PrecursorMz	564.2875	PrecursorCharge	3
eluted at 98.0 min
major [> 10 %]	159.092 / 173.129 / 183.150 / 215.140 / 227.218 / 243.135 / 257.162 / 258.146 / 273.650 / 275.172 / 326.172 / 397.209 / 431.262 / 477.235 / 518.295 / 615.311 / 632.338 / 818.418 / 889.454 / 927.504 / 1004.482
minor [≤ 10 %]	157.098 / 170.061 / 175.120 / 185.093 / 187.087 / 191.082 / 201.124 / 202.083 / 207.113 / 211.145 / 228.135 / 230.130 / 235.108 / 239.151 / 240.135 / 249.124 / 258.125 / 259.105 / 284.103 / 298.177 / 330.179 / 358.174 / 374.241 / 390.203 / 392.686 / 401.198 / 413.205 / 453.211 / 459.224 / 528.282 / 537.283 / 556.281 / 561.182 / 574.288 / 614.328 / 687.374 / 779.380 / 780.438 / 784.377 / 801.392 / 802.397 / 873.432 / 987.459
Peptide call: IEFSPLDAWNSGVQK 0.99
Modified residues: none | Mass error: +2.6 ppm | Explained intensity: 80% | Organism: Danio rerio | Order not fixed by the main ion series: I1-E2, Q14-K15
Annotation: 275.172: y2 +QK; 374.241: y3 +V; 431.262: y4 +G; 518.295: y5 +S; 632.338: y6 +N; 818.418: y7 +W; 889.454: y8 +A; 1004.482: y9 +D; 243.135: b2 +IE; 390.203: b3 +F; 477.235: b4 +S; 574.288: b5 +P; 687.374: b6 +L; 802.397: b7 +D; 873.432: b8 +A; 257.162: y2-H2O; 258.146: y2-NH3; 614.328: y6-H2O; 615.311: y6-NH3; 801.392: y7-NH3; 401.198: y7-NH3^2+; 987.459: y9-NH3; 459.224: b4-H2O; 556.281: b5-H2O; 215.140: a2; 157.098: int. GV; 183.150: int. PL-CO; 185.093: int. SP; 202.083: int. NS; 207.113: int. FS-CO; 211.145: int. PL; 228.135: int. VQ; 230.130: int. AW-CO; 235.108: int. FS; 258.125: int. AW; 259.105: int. NSG; 298.177: int. SPL; 326.172: int. PLD; 358.174: int. NSGV; 397.209: int. PLDA; 413.205: int. SPLD; 159.092: Imm-W

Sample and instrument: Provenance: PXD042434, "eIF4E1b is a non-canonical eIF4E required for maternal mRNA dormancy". The sample under study is from Danio rerio. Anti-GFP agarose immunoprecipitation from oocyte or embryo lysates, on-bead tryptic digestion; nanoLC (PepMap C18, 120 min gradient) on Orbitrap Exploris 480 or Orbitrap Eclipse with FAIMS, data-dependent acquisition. Digestion: trypsin. Frag. method: HCD.